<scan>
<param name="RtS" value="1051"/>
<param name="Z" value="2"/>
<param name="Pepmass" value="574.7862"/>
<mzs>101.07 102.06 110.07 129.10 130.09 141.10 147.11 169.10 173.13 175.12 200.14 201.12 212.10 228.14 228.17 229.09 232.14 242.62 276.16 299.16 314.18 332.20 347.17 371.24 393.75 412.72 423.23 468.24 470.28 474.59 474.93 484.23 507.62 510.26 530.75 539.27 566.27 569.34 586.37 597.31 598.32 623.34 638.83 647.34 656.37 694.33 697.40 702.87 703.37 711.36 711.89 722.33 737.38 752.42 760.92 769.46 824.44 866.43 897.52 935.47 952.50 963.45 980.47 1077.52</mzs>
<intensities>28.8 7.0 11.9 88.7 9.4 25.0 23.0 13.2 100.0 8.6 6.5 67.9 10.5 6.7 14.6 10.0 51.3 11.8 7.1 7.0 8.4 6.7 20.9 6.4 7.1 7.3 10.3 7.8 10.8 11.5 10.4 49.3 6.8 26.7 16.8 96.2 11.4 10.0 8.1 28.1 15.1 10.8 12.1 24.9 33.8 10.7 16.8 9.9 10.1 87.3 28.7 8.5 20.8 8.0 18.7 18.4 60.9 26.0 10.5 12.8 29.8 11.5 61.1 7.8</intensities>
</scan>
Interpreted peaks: 147.11 = y1+, 276.16 = y2+, 423.23 = y3+, 510.26 = y4+, 623.34 = y5+, 737.38 = y6+, 866.43 = y7+, 980.47 = y8+, 1077.52 = y9+, 539.27 = y9++, 169.10 = b2+, 129.10 = y1-H2O+, 130.09 = y1-NH3+, 530.75 = y9-NH3++, 141.10 = a2+, 566.27 = p-NH3++, 102.06 = E immonium
ID: APNENISFEK
Confidence in the match: 99%
PTMs: none | Monoisotopic mass: 1147.5510 Da | Mass error: +6.0 ppm | Bond coverage: 9 of 9 | From protein: Phosphoribosylformylglycinamidine synthase subunit PurL (purL, Q6M0T9) | Location: 910-919
Likely co-fragmented peptide: TVVKGGNIQLNLHDGR (3+, m/z 574.32): 175.12 = y1+, 201.12 = b2+, 232.14 = y2+, 347.17 = y3+, 484.23 = y4+, 597.31 = y5+, 656.37 = b7+, 769.46 = b8+, 824.44 = y7+, 897.52 = b9+, 952.50 = y8+

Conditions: Species in the dataset: Nitratidesulfovibrio vulgaris str. Hildenborough and Methanococcus maripaludis S2. The sample: treatment: monoculture; material: whole cells; medium: CCMA medium, anaerobic, 37 °C; time: stationary phase. Digest: trypsin. The instrument was Orbitrap Exploris 480, and the fragmentation method was HCD.